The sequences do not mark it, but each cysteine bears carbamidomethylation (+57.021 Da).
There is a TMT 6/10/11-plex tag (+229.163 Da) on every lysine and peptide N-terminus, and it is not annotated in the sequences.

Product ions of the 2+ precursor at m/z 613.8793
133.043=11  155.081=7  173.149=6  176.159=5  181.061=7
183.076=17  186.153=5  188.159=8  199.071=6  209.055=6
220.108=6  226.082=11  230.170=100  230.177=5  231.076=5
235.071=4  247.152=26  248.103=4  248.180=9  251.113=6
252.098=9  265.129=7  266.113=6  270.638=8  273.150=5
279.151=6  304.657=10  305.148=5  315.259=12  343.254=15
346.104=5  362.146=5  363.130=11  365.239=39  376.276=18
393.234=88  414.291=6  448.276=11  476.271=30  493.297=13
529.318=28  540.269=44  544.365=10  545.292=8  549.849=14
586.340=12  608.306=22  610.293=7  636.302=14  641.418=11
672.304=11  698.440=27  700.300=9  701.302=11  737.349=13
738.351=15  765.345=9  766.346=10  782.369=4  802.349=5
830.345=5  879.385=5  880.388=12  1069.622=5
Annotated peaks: 230.170 whole tag, 315.259 a1+, 343.254 b1+, 376.276 y1+, 414.291 b2+, 529.318 b3+, 544.365 y3+, 586.340 b4+, 641.418 y4+, 698.440 y5+
Top candidate: LADGPPAK 0.99
Calculated mass: 1225.7436 Da; Precursor error: +0.3 ppm; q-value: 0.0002; From protein: Inactive tyrosine-protein kinase PEAK1 (Peak1, D4A563); Residues the ladder does not order: P6-A7

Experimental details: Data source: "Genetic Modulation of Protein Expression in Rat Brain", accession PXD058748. Material from Rattus norvegicus was analysed. Sample conditions: material: whole brain. Peptides were produced with trypsin as the protease. The mass spectrometer used was Orbitrap Fusion, with HCD as the fragmentation method.